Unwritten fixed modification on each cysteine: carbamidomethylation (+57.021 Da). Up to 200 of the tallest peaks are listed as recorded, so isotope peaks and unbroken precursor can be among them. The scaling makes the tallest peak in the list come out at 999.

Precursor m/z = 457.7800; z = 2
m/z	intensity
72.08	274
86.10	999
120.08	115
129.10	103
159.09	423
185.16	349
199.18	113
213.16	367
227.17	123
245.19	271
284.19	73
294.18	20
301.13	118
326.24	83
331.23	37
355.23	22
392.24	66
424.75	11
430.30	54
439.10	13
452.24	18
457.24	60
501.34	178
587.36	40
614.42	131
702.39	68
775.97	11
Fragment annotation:
mz,ion
331.23,y_3 +LAK
430.30,y_4 +V
501.34,y_5 +A
614.42,y_6 +L
301.13,b_3 +GGW
129.10,y_1-H2O
392.24,y_7-NH3^2
185.16,internal-VL-CO
213.16,internal-VL
284.19,internal-LAV
355.23,internal-AVLA
72.08,immonium V
86.10,immonium L/I
159.09,immonium W
Proposed peptide: GGWLAVLAK
Estimated confidence: good, 90%
Next best: none in contention
Explained intensity: 77%
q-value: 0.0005
From protein: Eukaryotic translation initiation factor 3 subunit B (eif-3.B, Q9XWI6)
Residues: 524-532
Species: Caenorhabditis elegans
Observed mass: 913.545 Da
Residues the ladder does not order: G1-W3, L7-K9

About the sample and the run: In terms of species, the sample is from Caenorhabditis elegans. The study asks whether mild iron depletion, through frataxin silencing or the iron chelator bipyridine, protects C. elegans against hypoxia-, age- and proteotoxicity-induced neuromuscular decline, possibly by counteracting ferroptosis. Proteomics of worm lysates was used to examine the mechanism. Sample details: material: whole worms; extract: tryptic digest of worm lysate. Cleavage enzyme: trypsin. Instrument of acquisition: Q Exactive.